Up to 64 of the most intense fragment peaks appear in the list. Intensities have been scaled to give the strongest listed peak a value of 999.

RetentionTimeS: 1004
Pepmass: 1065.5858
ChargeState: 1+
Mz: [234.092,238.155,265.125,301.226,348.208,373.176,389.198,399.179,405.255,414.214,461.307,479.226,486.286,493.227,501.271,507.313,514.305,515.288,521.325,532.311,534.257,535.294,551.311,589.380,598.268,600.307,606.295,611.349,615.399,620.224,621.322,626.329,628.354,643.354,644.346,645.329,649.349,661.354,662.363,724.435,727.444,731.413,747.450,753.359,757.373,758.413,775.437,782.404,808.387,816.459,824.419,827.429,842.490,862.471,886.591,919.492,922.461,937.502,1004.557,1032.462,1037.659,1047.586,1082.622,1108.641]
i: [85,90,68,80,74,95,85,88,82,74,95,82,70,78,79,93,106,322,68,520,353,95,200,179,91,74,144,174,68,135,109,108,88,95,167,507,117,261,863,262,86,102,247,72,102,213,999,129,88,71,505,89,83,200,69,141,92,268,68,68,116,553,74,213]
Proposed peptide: KLYEQLSGK (highly likely)
Mass error: -7.6 ppm
Matched intensity: 49%
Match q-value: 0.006
Residues the ladder does not order: Q5-L6
Matched peaks: 405.255 b3, 514.305 y5-H2O, 515.288 y5-NH3, 532.311 y5, 534.257 internal-LYEQ, 644.346 b5-H2O, 645.329 b5-NH3, 661.354 y6, 747.450 a6, 758.413 b6-NH3, 775.437 b6, 824.419 y7, 862.471 b7, 919.492 b8, 937.502 y8, 1047.586 parent-H2O

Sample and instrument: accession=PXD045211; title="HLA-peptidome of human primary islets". The sample derives from Homo sapiens. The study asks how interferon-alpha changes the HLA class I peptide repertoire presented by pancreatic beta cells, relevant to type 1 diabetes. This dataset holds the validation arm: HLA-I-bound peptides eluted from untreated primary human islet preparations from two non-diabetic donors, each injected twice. Sample details: material: pancreatic islets; clinical group: non-diabetic donor; treatment: none (untreated); extract: HLA class I-bound peptides (W6/32 immunoprecipitation). Peptides analyzed as is, no protease digest. The mass spectrometer used for acquisition was timsTOF SCP.